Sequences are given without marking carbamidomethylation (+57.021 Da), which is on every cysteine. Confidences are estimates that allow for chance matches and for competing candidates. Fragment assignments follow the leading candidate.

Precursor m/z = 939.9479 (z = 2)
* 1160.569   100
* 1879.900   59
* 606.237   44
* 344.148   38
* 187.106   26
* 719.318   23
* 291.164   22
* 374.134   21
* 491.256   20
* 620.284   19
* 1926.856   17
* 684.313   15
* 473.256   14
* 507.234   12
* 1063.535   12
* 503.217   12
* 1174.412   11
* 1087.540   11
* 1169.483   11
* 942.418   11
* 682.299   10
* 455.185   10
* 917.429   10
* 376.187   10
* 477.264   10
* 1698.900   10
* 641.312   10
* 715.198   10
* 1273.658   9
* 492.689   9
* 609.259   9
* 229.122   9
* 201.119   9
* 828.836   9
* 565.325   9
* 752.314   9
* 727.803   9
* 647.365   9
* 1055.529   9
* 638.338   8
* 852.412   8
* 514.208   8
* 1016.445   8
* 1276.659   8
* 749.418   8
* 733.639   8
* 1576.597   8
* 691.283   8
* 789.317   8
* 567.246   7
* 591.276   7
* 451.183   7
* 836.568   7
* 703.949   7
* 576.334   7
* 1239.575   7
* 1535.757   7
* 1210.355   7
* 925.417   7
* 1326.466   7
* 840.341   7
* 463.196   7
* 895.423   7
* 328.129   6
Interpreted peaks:
187.106,a2
291.164,y3
344.148,b3
376.187,int(VEF)
477.264,y5
514.208,int(PAEDT)
576.334,y6
606.237,b5
647.365,y7
719.318,b6
1016.445,b9
1063.535,y11
1160.569,y12
1273.658,y13
1535.757,y15
Possible peptides:
* DVEFDLPAEDTAVSVSGK [99%]
Mods: none
Molecular formula: C81H127N19O32
Theoretical neutral mass: 1877.8895 Da
Error: -4.4 ppm
Bonds covered: 9 of 17
Protein match: DUF4098 family protein (VNG_2165H, Q9HNB9)
Position in protein: 35-52
Precursor neutral mass: 1877.881 Da
Order taken from the database: D1-E3, F4-D5, A8-E9, D10-T11, S14-V15, S16-K18

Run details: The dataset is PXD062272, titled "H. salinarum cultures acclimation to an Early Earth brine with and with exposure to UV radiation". The specimen is from Halobacterium salinarum NRC-1. The study tests whether acclimation of Halobacterium salinarum to Early Earth and Mars analogue brines changes cell envelope composition and affects how well envelope proteins survive UV irradiation in brine. Cell envelope extracts from control and brine-acclimated cultures were incubated in a chaotropic brine (E2), with or without UV exposure, and their proteins were profiled by LC-MS/MS. The sample: strain: NRC-1; material: cell envelope extract; extract: cell envelope proteins, tryptic digest. Protease used: trypsin. Acquisition was done on maXis.